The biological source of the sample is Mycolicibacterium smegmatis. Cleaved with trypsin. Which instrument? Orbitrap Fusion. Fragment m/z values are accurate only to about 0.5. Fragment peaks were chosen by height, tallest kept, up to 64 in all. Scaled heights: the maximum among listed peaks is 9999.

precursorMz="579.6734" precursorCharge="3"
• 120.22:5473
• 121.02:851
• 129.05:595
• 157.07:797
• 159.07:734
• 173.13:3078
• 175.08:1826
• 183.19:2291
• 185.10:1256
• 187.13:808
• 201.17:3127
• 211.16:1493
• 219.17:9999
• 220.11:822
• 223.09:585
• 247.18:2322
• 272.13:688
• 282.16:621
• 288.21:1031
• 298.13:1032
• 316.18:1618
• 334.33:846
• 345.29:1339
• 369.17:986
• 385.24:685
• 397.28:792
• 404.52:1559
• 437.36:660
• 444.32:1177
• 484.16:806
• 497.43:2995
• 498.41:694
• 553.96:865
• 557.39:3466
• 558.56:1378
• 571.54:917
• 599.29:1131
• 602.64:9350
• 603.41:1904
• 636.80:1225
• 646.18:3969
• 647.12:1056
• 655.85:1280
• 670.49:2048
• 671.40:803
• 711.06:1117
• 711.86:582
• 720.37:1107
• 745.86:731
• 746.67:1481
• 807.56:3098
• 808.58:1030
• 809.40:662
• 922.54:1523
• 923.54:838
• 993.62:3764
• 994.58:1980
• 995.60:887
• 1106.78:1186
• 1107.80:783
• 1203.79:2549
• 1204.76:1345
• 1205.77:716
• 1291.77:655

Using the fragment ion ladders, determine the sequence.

Precursor neutral mass is 1735.998 Da (m/z 579.6734, charge state 3+).

Reading from the C-terminal end, the y series starts at water plus a proton (19.018):
y1 175.08: +156.06 = R
y3 345.29: +170.21 = tentatively A + V, or G + L/I, order unknown
y4 444.32: +99.03 = V
y5 557.39: +113.07 = L/I
y6 670.49: +113.10 = L/I
y7 807.56: +137.07 = H
y8 922.54: +114.98 = D
y9 993.62: +71.08 = A
y10 1106.78: +113.16 = L/I
y11 1203.79: +97.01 = P
Going from the last y ion to the whole peptide (MH+): 533.22 = an open gap

b series, read from the N-terminus, beginning at a proton (1.007):
b2 247.18: +246.17 = tentatively D + M, or F + V, or M(+15.99) + V, order unknown
b3 334.33: +87.15 = S

Joining the ladders at b 334.33 and y 1203.79: 199.89 = tentatively A + E, or L/I + S, or T + V, order unknown

The steps fix [246.17]S[199.89]PLADHLLV[170.21]R, where a mass stands for residues that they leave open. L is written for L/I.

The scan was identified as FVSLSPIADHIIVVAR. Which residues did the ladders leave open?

246.17 Da is FV, whose residues add up to 246.137.
199.89 Da is LS, whose residues add up to 200.116.
170.21 Da is VA, whose residues add up to 170.106.
Whole peptide: calculated 1735.998 Da, measured 1735.998.

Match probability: 0.99
Peak annotations: 175.08 = y1, 345.29 = y3, 173.13 = y3²⁺, 444.32 = y4, 557.39 = y5, 670.49 = y6, 807.56 = y7, 404.52 = y7²⁺, 922.54 = y8, 993.62 = y9, 497.43 = y9²⁺, 1106.78 = y10, 553.96 = y10²⁺, 1203.79 = y11, 602.64 = y11²⁺, 646.18 = y12²⁺, 745.86 = y14²⁺, 247.18 = b2, 334.33 = b3, 746.67 = b14²⁺, 157.07 = y1-H2O, 219.17 = a2, 316.18 = b3-H2O or b6²⁺, 120.22 = imm(F), 558.56 = y5 iso1, 671.40 = y6 iso1, 808.58 = y7 iso1, 923.54 = y8 iso1, 994.58 = y9 iso1, 1107.80 = y10 iso1, 1204.76 = y11 iso1